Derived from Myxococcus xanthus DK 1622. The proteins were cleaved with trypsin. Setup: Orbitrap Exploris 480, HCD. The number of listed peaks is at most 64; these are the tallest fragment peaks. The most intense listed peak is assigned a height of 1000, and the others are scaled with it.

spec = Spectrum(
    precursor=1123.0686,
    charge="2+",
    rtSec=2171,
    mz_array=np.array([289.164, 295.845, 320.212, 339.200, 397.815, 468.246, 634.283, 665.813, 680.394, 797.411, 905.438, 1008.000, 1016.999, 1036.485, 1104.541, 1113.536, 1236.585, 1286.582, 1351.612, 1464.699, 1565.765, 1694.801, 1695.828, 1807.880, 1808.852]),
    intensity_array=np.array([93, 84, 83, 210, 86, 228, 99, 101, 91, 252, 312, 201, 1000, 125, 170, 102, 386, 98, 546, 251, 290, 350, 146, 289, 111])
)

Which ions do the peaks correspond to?
mz,ion
634.283,y(6)
905.438,y(9)
1036.485,y(10)
1236.585,y(12)
1351.612,y(13)
1464.699,y(14)
1565.765,y(15)
1694.801,y(16)
1807.880,y(17)
1016.999,y(19)^2
680.394,b(6)
1008.000,y(19)-H2O^2
468.246,PQLE internal

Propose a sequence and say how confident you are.
VLPQLETLDISMGTLSDEGAR
ID confidence: very high, 99%

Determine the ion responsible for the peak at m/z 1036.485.
m/z 1036.485 = y(10); the last 10 residues (MGTLSDEGAR), charge 1+.